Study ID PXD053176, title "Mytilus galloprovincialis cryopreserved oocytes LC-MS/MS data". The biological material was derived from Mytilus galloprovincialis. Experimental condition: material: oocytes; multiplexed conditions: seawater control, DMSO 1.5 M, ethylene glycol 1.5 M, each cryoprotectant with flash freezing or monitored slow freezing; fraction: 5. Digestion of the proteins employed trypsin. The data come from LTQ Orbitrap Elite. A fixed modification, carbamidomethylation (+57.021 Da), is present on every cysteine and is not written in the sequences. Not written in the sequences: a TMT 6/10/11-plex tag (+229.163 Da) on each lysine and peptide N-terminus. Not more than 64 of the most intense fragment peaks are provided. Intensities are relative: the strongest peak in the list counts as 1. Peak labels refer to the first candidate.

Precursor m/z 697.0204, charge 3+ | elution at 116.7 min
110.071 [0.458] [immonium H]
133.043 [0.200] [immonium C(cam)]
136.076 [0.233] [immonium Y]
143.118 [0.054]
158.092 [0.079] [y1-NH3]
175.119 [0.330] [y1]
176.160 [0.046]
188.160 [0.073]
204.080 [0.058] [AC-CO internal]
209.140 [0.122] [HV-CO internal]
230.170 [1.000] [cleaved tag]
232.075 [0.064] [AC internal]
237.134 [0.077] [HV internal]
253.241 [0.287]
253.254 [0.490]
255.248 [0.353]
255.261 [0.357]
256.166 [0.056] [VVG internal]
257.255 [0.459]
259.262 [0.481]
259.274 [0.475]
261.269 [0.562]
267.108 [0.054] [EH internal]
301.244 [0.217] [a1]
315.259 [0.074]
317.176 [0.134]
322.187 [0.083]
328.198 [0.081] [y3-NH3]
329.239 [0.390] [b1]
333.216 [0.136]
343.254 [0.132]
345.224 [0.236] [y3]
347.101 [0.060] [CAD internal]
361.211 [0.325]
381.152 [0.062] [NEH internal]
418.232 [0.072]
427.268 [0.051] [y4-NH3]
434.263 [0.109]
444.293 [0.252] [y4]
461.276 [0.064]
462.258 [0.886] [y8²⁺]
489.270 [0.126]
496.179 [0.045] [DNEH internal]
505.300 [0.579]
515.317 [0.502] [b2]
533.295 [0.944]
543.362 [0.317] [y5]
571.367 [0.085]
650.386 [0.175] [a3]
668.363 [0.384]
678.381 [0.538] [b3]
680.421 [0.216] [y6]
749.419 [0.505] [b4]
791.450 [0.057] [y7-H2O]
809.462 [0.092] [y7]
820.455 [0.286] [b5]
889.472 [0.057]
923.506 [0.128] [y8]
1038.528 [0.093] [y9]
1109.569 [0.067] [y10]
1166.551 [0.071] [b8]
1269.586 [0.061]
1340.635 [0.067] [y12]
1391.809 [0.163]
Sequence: VWYAACADNEHVVGLR
Conf.: 0.99
Modifications: only the fixed ones
Formula: C90[13C]4H142N25[15N]O26S
Calculated mass: 2088.0414 Da
Error: -1.0 ppm
Bonds covered: 14 of 15
Neutral mass: 2088.039 Da
Residues whose order the peaks leave open: G14-L15